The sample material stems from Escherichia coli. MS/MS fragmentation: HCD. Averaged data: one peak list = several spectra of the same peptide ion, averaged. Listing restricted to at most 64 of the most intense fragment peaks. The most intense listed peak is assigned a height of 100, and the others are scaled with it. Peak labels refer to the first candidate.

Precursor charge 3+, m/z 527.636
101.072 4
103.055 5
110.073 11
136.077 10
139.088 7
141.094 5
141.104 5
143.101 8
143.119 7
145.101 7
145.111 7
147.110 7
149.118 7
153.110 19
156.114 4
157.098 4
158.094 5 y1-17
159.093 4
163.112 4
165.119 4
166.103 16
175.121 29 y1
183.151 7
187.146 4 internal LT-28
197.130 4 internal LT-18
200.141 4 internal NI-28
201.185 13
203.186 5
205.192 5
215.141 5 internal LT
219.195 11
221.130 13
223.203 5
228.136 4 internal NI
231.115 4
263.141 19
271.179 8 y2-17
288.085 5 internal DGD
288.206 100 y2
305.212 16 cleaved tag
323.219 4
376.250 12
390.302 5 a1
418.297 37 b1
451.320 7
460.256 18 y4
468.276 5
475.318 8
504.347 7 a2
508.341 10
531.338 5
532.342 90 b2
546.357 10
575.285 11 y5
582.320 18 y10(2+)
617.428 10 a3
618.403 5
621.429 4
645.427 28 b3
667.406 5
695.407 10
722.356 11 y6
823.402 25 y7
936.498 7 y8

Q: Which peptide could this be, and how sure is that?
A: [+304.2054]-INILTFDGDIR [99%]

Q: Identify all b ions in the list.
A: b1, b2 and b3.

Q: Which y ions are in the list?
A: y1, y2, y4, y5, y6, y7, y8 and y10.

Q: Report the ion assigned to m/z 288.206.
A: m/z: 288.206 | Ion: y2 | Description: the last 2 residues (IR), charge 1+